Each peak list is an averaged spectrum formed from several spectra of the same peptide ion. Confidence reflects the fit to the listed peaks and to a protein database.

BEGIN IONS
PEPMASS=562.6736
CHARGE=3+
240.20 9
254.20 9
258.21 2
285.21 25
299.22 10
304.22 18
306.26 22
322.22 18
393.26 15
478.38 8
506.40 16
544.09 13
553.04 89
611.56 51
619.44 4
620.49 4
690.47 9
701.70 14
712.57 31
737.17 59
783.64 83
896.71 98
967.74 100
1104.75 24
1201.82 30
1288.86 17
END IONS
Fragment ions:
m/z 611.56: y(5)
m/z 306.26: y(5)++
m/z 712.57: y(6)
m/z 783.64: y(7)
m/z 896.71: y(8)
m/z 967.74: y(9)
m/z 1104.75: y(10)
m/z 553.04: y(10)++
m/z 1201.82: y(11)
m/z 1288.86: y(12)
m/z 701.70: y(13)++
m/z 737.17: y(14)++
m/z 285.21: b(3)
m/z 544.09: y(10)-H2O++
Match: VNAISPHAIATPLLLR
Probability correct: 0.99
PTMs: none
Theoretical neutral mass: 1684.9988 Da
Intensity explained: 84%
Bonds covered: 10 of 15

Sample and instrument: Organism(s): Zea mays. Fragmentation | HCD. Fragment tolerance: 0.5 m/z.